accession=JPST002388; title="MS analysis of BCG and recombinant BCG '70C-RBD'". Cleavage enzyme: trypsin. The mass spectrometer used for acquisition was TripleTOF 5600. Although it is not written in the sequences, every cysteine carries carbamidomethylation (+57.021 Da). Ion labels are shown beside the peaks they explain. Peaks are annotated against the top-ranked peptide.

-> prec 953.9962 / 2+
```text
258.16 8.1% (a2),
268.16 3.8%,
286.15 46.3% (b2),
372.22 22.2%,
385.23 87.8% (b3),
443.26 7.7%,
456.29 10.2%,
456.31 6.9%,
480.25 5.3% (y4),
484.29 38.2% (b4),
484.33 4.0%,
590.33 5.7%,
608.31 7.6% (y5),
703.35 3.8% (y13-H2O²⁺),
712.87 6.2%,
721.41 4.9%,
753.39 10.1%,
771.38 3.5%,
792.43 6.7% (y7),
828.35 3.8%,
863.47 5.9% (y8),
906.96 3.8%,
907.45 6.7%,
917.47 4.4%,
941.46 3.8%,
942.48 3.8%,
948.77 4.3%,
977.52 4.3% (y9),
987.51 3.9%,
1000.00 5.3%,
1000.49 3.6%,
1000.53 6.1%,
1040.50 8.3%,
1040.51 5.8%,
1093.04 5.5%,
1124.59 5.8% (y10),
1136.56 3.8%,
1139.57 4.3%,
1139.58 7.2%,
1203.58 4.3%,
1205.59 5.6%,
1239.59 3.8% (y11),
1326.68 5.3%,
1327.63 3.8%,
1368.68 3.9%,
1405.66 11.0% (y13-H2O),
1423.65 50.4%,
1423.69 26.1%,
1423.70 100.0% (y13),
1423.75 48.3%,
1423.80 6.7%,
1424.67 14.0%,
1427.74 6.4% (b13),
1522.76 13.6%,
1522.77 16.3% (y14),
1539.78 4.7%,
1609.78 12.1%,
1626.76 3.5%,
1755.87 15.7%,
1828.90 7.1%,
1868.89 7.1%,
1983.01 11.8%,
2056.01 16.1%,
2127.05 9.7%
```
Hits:
  VWVVPSDFNAALQGFTR - firm
Formula: C89H131N23O24 | Precursor mass error: +2.2 ppm | Share of listed intensity explained: 45% | Bond coverage: 10 of 16 | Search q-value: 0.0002
Probably co-isolated: RPEGSDDALVVIDATSGAGGLPVDIAETDAYYFAPQK/4 at m/z 952.97, with y3 372.22, y4 443.26, y5 590.33, y6 753.39, b8 828.35, b11 1139.57, b15 1539.78